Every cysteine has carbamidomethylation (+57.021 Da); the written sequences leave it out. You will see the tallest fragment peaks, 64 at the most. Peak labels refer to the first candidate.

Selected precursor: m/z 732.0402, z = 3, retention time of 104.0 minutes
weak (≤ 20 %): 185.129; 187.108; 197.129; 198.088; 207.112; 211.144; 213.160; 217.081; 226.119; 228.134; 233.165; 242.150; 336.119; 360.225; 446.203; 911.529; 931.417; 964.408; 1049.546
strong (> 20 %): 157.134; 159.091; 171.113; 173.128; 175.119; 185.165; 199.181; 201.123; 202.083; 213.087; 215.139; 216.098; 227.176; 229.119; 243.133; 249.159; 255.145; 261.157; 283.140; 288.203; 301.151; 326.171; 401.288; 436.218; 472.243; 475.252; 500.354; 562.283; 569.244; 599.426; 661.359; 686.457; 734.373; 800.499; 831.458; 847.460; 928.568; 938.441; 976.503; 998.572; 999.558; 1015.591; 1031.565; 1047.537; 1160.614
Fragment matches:
| m/z | ion |
|---|---|
| 202.083 | b3 |
| 261.157 | y2 |
| 283.140 | b4-18 |
| 301.151 | b4 |
| 360.225 | y3 |
| 446.203 | b5-18 |
| 475.252 | y4 |
| 562.283 | y5 |
| 661.359 | y6 |
| 831.458 | y8 |
| 1031.565 | y10 |
Assignment: GGSVYPDICTISLVAVSDVNK - 0.90
Modified residues: only the fixed ones
Calculated monoisotopic mass: 2193.0987 Da
Precursor error: +0.0 ppm
Intensity explained: 15%
Measured neutral mass: 2193.099 Da

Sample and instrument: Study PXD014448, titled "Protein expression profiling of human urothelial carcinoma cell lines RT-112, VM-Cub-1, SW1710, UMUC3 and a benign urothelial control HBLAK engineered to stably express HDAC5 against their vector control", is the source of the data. The sample under study is from Homo sapiens. Conditions of this sample: strain: RT-112; material: cultured cells; genotype: empty vector control; health: urothelial carcinoma; medium: DMEM GlutaMAX with 10% fetal calf serum. For digestion, trypsin was used. Spectra were acquired by HCD fragmentation; the instrument was Q Exactive.